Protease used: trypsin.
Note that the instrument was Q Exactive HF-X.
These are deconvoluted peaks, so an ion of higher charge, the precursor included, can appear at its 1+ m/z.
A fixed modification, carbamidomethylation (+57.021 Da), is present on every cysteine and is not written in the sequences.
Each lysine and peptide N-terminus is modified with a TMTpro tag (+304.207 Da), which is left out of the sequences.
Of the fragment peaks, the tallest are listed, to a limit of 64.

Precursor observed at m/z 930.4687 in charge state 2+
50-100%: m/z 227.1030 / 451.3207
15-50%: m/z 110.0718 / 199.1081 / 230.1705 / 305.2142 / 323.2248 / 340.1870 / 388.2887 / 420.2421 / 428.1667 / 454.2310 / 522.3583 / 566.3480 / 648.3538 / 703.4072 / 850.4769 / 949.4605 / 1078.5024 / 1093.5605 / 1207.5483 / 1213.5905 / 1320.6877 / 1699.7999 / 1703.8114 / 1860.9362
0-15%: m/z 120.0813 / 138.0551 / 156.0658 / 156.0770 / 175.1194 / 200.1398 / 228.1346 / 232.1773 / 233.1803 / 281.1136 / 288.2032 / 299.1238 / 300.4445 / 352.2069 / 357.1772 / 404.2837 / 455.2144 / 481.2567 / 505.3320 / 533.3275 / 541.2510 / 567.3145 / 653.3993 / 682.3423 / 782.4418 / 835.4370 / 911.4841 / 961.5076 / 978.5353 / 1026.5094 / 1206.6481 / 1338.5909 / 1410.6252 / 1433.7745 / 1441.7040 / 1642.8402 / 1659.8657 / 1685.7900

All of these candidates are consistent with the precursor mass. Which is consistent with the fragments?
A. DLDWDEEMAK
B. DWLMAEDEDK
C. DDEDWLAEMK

A
b and y ions with a match: 13 for A, 3 for B and 4 for C.

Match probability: 0.99
Matched peaks: {"whole tag": 305.2142, "b1": 420.2421, "y1": 451.3207, "a2": 505.3320, "y2": 522.3583, "b2": 533.3275, "b3": 648.3538, "y3": 653.3993, "y4": 782.4418, "y5": 911.4841, "b5": 949.4605, "y6": 1026.5094, "b6": 1078.5024, "b7": 1207.5483, "b8": 1338.5909}